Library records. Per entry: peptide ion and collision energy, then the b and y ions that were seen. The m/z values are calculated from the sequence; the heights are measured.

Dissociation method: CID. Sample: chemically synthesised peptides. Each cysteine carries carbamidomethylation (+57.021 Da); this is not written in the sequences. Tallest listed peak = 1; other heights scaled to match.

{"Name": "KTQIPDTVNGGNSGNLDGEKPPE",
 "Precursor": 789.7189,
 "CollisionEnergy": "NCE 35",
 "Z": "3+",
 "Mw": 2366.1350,
 "mz_values": [245.113,342.166,358.208,442.722,470.261,471.293,499.743,527.780,528.254,556.291,571.770,599.304,613.312,628.791,656.325,657.302,683.372,685.813,742.834,771.352,798.902,842.892,856.416,883.488,884.436,900.406,949.448,997.531,998.479,1005.474,1013.495,1054.553,1055.500,1062.022,1069.503,1110.548,1111.574,1120.027,1142.532,1225.617],
 "intensity_values": [0.05,0.32,0.02,0.02,0.21,0.20,0.02,0.03,0.02,0.03,0.02,0.04,0.02,0.02,0.17,0.08,0.05,0.06,0.13,0.38,0.02,0.04,0.14,0.10,0.10,0.03,0.61,0.08,0.05,0.10,1.00,0.04,0.09,0.08,0.03,0.09,0.06,0.06,0.03,0.03],
 "annotation": ["y2","y3","b3","y8²⁺","y4","b4","y9²⁺","b10²⁺","y10²⁺","b11²⁺","y11²⁺","y5","b12²⁺","y12²⁺","y6","y13²⁺","b6","y14²⁺","y15²⁺","y7","b16²⁺","y17²⁺","b17²⁺","b8","y8","y18²⁺","b19²⁺","b9","y9","y20²⁺","b20²⁺","b10","y10","b21²⁺","y21²⁺","b22²⁺","b11","y22²⁺","y11","b12"]}

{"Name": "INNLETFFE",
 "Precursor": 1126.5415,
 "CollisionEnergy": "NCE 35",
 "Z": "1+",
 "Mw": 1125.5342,
 "mz_values": [455.261,543.245,584.304,672.288,685.352,785.372,832.420,899.415,979.488,1013.457],
 "intensity_values": [0.03,0.09,0.21,0.13,0.51,0.09,1.00,0.15,0.75,0.13],
 "annotation": ["b4","y4","b5","y5","b6","y6","b7","y7","b8","y8"]}

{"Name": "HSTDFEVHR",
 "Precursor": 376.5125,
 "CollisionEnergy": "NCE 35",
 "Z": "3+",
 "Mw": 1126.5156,
 "mz_values": [156.593,175.119,206.127,312.178,326.146,344.182,411.246,441.173,452.220,477.209,495.736,540.289,588.241,717.284],
 "intensity_values": [0.05,0.16,0.32,0.47,0.16,1.00,0.58,0.63,0.05,0.11,0.16,0.16,0.32,0.21],
 "annotation": ["y2²⁺","y1","y3²⁺","y2","b3","y5²⁺","y3","b4","y7²⁺","b8²⁺","y8²⁺","y4","b5","b6"]}